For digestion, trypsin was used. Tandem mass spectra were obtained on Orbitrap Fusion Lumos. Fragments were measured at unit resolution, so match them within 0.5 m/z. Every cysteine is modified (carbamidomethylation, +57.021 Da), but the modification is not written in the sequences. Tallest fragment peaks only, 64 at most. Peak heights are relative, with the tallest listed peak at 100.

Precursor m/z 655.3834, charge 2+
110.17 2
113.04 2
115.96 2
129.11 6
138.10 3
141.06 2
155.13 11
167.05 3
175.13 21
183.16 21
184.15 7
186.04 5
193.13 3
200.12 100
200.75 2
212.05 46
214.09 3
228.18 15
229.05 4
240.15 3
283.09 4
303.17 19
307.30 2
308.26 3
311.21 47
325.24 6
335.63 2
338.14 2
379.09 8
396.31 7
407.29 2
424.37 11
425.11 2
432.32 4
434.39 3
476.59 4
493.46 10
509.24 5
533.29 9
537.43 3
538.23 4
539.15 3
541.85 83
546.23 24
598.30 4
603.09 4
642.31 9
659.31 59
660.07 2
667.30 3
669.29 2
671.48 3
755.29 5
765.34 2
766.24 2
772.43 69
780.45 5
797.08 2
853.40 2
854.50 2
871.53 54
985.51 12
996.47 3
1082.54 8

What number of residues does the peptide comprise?
Peptide length = 11 residues.

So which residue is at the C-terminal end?
The residue is arginine (R).

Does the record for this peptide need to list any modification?
No, none to report.

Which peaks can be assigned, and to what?
175.13 y1 | 200.12 a2 | 228.18 b2 | 303.17 y2 | 308.26 b3-NH3 | 325.24 b3 | 432.32 y3 | 493.46 y8^2 | 533.29 y9-H2O^2 or y9-NH3^2 | 538.23 b5 | 541.85 y9^2 | 546.23 y4 | 598.30 y10^2 | 642.31 y5-NH3 | 659.31 y5 | 772.43 y6 | 854.50 y7-NH3 | 871.53 y7 | 985.51 y8 | 1082.54 y9

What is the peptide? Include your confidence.
1. NLPNVIINEKR (prob. 0.99)

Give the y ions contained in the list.
y1, y2, y3, y4, y5, y6, y7, y8, y9 and y10.

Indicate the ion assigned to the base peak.
m/z 200.12 is a2: the first 2 residues (NL), charge 1+, minus CO.